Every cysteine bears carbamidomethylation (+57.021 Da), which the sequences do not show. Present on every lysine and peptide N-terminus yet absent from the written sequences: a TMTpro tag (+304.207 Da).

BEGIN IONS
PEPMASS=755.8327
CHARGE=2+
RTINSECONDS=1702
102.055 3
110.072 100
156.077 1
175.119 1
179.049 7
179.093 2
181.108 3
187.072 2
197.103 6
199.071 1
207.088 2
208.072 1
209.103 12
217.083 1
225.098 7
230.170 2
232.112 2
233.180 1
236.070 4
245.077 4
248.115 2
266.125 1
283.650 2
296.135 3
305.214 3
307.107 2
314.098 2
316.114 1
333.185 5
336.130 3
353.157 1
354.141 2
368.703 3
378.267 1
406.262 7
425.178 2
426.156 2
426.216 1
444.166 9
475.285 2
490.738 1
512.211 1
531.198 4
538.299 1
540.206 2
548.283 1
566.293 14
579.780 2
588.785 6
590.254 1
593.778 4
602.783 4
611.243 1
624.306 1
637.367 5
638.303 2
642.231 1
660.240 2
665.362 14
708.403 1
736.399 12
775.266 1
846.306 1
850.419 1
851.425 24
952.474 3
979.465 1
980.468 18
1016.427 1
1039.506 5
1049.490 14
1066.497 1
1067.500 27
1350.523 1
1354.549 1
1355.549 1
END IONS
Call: TCVADESHAGC 99%
PTMs: only the fixed ones; Molecular formula: C53[13C]7H96N16[15N]2O23S2; Theoretical neutral mass: 1509.6513 Da; Precursor mass error: -0.3 ppm; Explained intensity: 87%; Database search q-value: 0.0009; Protein's organism: Bos taurus; Observed mass: 1509.651 Da
What each peak is: 179.049: y1 | 236.070: y2 | 307.107: y3 | 444.166: y4 | 531.198: y5 | 660.240: y6 | 775.266: y7 | 846.306: y8 | 406.262: b1 | 566.293: b2 | 665.362: b3 | 736.399: b4 | 851.425: b5 | 980.468: b6 | 1067.500: b7 | 602.783: b8^2+ | 638.303: b9^2+ | 426.156: y4-H2O | 642.231: y6-H2O | 548.283: b2-H2O | 1049.490: b7-H2O | 593.778: b8-H2O^2+ | 378.267: a1 | 538.299: a2 | 637.367: a3 | 708.403: a4 | 952.474: a6 | 1039.506: a7 | 181.108: internal HA-CO | 187.072: internal AD | 197.103: internal SH-CO | 199.071: internal ES-H2O | 207.088: internal SH-H2O | 209.103: internal HA | 217.083: internal ES | 225.098: internal SH | 245.077: internal DE | 266.125: internal HAG | 296.135: internal SHA | 316.114: internal ADE | 336.130: internal ESH-H2O | 353.157: internal SHAG | 354.141: internal ESH | 425.178: internal ESHA | 102.055: immonium E | 110.072: immonium H | 305.214: tag ion

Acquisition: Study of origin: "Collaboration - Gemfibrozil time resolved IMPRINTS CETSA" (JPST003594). The sample originates from Homo sapiens. Conditions of this sample: strain: PC3; fraction: 17. Protease for the digest: trypsin. Fragmentation: HCD; instrument: Q Exactive.